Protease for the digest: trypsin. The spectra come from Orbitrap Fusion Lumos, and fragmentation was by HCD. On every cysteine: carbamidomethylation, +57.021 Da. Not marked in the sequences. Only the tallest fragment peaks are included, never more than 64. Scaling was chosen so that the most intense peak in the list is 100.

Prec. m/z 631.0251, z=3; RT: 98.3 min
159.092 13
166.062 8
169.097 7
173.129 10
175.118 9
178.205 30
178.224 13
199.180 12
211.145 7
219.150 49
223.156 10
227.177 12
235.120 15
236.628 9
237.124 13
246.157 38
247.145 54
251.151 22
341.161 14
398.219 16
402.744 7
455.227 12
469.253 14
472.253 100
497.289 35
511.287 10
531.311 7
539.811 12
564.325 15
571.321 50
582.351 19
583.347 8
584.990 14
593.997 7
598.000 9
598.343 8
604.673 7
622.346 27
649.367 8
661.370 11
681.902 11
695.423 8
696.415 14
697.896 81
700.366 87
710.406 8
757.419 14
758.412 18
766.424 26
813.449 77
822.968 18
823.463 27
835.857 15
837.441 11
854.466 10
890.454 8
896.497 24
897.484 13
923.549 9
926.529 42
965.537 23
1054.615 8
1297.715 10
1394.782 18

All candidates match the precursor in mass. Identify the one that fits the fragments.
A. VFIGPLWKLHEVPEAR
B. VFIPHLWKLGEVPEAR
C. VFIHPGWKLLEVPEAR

C fits best.

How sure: confident
Peak labels: immonium W 159.092 | y1 175.118 | LL-CO internal 199.180 | a2 219.150 | IH-CO internal 223.156 | LL internal 227.177 | HP internal 235.120 | y4(2+) 236.628 | y2 246.157 | b2 247.145 | IH internal 251.151 | PGW internal 341.161 | y7-H2O(2+) 398.219 | y4-NH3 455.227 | y4 472.253 | b4 497.289 | y13(3+) 511.287 | b9(2+) 539.811 | y5 571.321 | y15(3+) 598.000 | y11(2+) 649.367 | PGWKLL internal 695.423 | y12(2+) 697.896 | y6 700.366 | b12(2+) 710.406 | y13-H2O(2+) 757.419 | y13(2+) 766.424 | y7 813.449 | y14(2+) 822.968 | b14(2+) 823.463 | b7 837.441 | y15(2+) 896.497 | y8 926.529 | b8 965.537 | y9 1054.615 | y11 1297.715 | y12 1394.782